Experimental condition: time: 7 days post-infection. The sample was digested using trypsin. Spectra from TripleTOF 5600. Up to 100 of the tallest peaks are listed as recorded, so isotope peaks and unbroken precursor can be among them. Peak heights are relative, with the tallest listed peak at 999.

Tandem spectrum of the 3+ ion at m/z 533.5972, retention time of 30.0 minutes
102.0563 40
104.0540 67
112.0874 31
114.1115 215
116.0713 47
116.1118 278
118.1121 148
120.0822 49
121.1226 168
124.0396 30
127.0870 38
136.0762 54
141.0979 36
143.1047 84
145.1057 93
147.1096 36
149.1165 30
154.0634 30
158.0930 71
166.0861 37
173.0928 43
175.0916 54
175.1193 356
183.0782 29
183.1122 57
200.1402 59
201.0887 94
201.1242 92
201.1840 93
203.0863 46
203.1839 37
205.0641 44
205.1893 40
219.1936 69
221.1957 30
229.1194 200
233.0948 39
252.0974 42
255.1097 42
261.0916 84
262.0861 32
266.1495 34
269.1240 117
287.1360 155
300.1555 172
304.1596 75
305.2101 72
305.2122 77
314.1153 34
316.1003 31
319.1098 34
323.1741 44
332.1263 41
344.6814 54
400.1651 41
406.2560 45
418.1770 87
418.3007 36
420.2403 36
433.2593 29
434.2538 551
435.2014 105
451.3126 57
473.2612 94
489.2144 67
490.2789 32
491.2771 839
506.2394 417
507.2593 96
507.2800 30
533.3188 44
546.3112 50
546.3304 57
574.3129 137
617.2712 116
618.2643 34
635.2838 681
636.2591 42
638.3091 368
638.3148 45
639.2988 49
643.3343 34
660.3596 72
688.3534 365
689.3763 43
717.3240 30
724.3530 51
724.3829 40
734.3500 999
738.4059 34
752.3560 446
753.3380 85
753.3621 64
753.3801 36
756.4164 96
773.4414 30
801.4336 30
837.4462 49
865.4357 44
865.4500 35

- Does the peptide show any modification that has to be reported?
  Yes. Present: an iTRAQ 8-plex tag on the N-terminus and oxidation on M3.

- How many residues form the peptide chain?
  11 residues in total.

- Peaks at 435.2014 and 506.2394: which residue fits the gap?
  gap=71.0380; residue=alanine (A); residue mass=71.0371

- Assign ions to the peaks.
  y1 +R = 175.1193, y2 +E = 304.1596, y3 +M = 435.2014, y4 +A = 506.2394, y5 +E = 635.2838, y6 +V = 734.3500, b1 +(itraq8)-E = 434.2538, b2 +G = 491.2771, b3 +M(ox) = 638.3148, b4 +N = 752.3560, b5 +I = 865.4357, y1-NH3 = 158.0930, y2-NH3 = 287.1360, y3-NH3 = 418.1770, y4-NH3 = 489.2144, y5-H2O = 617.2712, y5-NH3 = 618.2643, y6-NH3 = 717.3240, b2-H2O = 473.2612, b3-CH4SO = 574.3129, b4-CH4SO = 688.3534, a1 = 406.2560, a5 = 837.4462, int EA-CO = 173.0928, int AM-CO = 175.0916, int EA-H2O = 183.0782, int EA = 201.0887, int VE-CO = 201.1242, int AM = 203.0863, int GM(ox) = 205.0641, int VE = 229.1194, int ME-CO = 233.0948, int ME = 261.0916, int M(ox)N = 262.0861, int VEA = 300.1555, int EAM-H2O = 314.1153, int GM(ox)N = 319.1098, int EAM = 332.1263, imm E = 102.0563, imm M = 104.0540, imm R-NH3 = 112.0874, whole tag = 305.2122, reporter ion = 114.1115, reporter ion = 116.1118, reporter ion = 118.1121, reporter ion = 121.1226, b4 isotope = 753.3621

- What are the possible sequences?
  (itraq8)-EGM(ox)NIVEAMER
Certainty: 99%
Next best: none

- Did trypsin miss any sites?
  There are none.

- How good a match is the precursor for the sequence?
  Calculated m/z: 533.5988; error: -3.1 ppm.

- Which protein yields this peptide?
  Peptidyl-prolyl cis-trans isomerase A (PPIA, Q8HXS3), residues 134 to 144 (shared; other genes: 3).

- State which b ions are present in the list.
  b1, b2, b3, b4 and b5.